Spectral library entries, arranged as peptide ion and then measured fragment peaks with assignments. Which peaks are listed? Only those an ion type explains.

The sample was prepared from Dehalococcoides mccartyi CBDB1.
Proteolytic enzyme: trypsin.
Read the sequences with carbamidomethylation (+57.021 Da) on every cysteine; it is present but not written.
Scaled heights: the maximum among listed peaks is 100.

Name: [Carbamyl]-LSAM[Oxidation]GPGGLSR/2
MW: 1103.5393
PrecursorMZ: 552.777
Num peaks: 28
129.102 12 a1
157.097 5 b1
173.129 7 internal LS-CO
175.119 9 y1
183.113 7 internal LS-H2O
201.123 7 internal LS
226.119 18 b2-H2O
244.129 9 b2
262.151 14 y2
297.156 26 b3-H2O
306.112 5 internal SAM[Oxidation]
315.167 10 b3
363.132 8 internal SAM[Oxidation]G
375.236 5 y3
395.698 22 y8²⁺
431.216 16 y9²⁺
432.257 6 y4
442.734 5 y10-CH4SO²⁺
474.732 8 y10²⁺
520.778 9 p-CH4SO²⁺
586.332 40 y6
625.343 5 y7-H2O
643.353 100 y7
726.393 10 y8-CH4SO
790.388 47 y8
861.427 11 y9
884.458 8 y10-CH4SO
948.462 38 y10
Posterior probability: 0.85

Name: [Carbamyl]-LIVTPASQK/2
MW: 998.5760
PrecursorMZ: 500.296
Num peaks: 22
129.102 7 a1
157.098 26 b1
185.165 6 internal IV-CO
201.123 8 internal VT
213.159 7 internal IV
242.186 4 a2
265.649 3 y5²⁺
270.181 52 b2
316.175 3 y6²⁺
362.204 8 y3
369.251 14 b3
384.188 4 internal PASQ
413.246 7 y8-H2O²⁺
470.296 5 b4
512.282 4 y5-H2O
513.269 4 y5-NH3
530.294 75 y5
613.332 8 y6-H2O
631.342 75 y6
712.399 5 y7-H2O
730.411 100 y7
843.494 32 y8
Posterior probability: 0.90

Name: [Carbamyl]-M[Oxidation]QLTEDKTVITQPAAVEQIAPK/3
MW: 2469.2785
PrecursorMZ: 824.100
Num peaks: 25
191.049 9 b1
230.114 11 internal TQ
244.165 12 y2
302.080 5 b2-NH3
315.203 5 y3
319.107 11 b2
432.192 7 b3
494.726 6 b8-H2O²⁺
512.296 28 y10²⁺
533.242 6 b4
544.259 8 b9-H2O²⁺
567.324 5 y11-H2O²⁺
685.385 9 y6
784.458 10 y7
855.495 13 y8
926.532 8 y9
978.464 5 a8
988.439 5 b8-H2O
1006.459 5 b8
1020.053 8 y19²⁺
1023.586 100 y10
1088.498 10 b9-NH3
1105.526 25 b9
1218.607 10 b10
1252.696 7 y12
Posterior probability: 0.90

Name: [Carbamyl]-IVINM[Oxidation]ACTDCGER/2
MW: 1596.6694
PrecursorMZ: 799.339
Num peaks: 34
129.102 35 a1
157.097 41 b1
175.119 14 y1
185.165 15 internal VI-CO
213.159 18 internal VI
228.134 7 internal IN
256.166 100 b2
262.085 15 internal NM[Oxidation]
327.203 11 internal VIN
333.122 7 internal NM[Oxidation]A
361.183 16 y3
369.249 19 b3
375.168 8 internal INM[Oxidation]
521.214 26 y4
558.198 7 y9²⁺
566.332 7 b5-CH4SO
615.223 38 y10²⁺
630.328 10 b5
636.243 19 y5
663.251 9 y11-NH3²⁺
671.766 10 y11²⁺
672.266 15 y11²⁺ isotope
721.297 17 y12²⁺
737.287 18 y6
897.320 68 y7
968.359 80 y8
1051.391 13 y9-CH4SO
1115.389 25 y9
1165.437 39 y10-CH4SO
1212.403 9 y10-NH3
1229.435 94 y10
1325.494 11 y11-NH3
1342.522 17 y11
1343.518 23 y11 isotope
Posterior probability: 0.85